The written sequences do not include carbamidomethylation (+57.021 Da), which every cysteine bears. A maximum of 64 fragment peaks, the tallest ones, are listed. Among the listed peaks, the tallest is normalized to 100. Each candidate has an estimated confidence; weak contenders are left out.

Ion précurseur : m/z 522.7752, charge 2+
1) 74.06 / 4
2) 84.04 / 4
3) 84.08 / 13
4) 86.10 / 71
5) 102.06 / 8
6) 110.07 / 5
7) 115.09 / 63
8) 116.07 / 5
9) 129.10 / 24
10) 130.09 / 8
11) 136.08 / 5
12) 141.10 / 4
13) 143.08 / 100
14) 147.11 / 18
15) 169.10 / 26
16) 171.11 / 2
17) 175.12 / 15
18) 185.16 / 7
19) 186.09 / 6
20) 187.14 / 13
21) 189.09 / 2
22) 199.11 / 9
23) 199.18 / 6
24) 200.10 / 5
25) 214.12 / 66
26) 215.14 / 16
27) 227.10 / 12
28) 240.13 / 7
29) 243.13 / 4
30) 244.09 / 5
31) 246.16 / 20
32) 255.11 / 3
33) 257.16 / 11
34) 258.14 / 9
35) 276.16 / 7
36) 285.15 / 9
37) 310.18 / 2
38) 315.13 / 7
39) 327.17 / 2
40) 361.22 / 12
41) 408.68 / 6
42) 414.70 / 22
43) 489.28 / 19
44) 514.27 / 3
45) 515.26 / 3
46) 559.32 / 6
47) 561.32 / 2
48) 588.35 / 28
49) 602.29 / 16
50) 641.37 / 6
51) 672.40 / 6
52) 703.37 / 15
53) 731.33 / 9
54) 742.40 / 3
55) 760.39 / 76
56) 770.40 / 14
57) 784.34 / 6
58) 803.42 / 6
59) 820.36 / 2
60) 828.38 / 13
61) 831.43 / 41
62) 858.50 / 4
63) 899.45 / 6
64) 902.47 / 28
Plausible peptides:
#1 AAAAGDVQSVR, probability 0.99
PTMs: none; Chemical formula: C42H73N15O16; Bonds covered: 8 of 10; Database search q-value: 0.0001; Protein's organism: Giardia intestinalis
Annotated peaks:
| m/z | ion |
|---|---|
| 143.08 | b2 |
| 760.39 | y7 |
| 214.12 | b3 |
| 115.09 | a2 |
| 831.43 | y8 |
| 588.35 | y5 |
| 902.47 | y9 |
| 489.28 | y4 |
| 703.37 | y6 |
| 175.12 | y1 |
| 361.22 | y3 |
| 257.16 | y2-NH3 |
| 285.15 | b4 |
| 315.13 | int. AAGD |
| 200.10 | int. AAG |
| 244.09 | int. AGD |
| 84.04 | Imm-Q-NH3 |

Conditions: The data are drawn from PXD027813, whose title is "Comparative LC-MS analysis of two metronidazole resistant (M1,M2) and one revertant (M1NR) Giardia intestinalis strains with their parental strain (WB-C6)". Sample species: Giardia lamblia ATCC 50803. The sample: material: trophozoite cells; medium: TYI-S-33; strain: WB-C6; genotype: parental, metronidazole sensitive. Digestion protease: trypsin. Note that the data were acquired on Q Exactive Plus with HCD fragmentation.